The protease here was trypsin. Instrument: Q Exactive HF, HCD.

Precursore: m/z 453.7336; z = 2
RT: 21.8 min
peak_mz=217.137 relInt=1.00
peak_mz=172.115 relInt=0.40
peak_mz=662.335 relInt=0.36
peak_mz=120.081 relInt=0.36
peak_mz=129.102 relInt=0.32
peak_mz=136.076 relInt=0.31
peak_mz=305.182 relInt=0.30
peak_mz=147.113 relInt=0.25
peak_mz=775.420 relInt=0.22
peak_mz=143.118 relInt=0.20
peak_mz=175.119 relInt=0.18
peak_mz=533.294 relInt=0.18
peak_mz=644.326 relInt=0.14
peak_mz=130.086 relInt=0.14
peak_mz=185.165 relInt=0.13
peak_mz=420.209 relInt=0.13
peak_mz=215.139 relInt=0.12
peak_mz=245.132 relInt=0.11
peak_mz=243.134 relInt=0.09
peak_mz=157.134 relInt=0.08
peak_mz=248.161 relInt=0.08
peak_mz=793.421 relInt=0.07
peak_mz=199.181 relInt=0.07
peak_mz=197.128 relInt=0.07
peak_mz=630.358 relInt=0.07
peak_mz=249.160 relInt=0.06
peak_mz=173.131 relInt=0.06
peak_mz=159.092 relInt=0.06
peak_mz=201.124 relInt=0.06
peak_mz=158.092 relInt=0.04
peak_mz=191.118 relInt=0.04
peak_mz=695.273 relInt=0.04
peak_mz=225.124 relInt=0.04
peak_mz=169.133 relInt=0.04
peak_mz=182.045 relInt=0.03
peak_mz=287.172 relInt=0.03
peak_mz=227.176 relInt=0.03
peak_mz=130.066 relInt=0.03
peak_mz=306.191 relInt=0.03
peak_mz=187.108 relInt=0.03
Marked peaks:
* 129.102 = y1-H2O
* 130.086 = y1-NH3
* 147.113 = y1
* 215.139 = internal LE-CO
* 217.137 = a2
* 225.124 = internal LE-H2O
* 243.134 = internal LE
* 245.132 = b2
* 248.161 = y2
* 287.172 = y3-H2O
* 305.182 = y3
* 420.209 = y4
* 533.294 = y5
* 644.326 = y6-H2O
* 662.335 = y6
* 775.420 = y7
Candidates:
1. MLELDGTK (0.99)
Modifications: none
Formula: C38H67N9O14S
Mass error: -0.2 ppm
Bonds covered: 7 of 7
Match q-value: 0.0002
Residues whose order the peaks leave open: none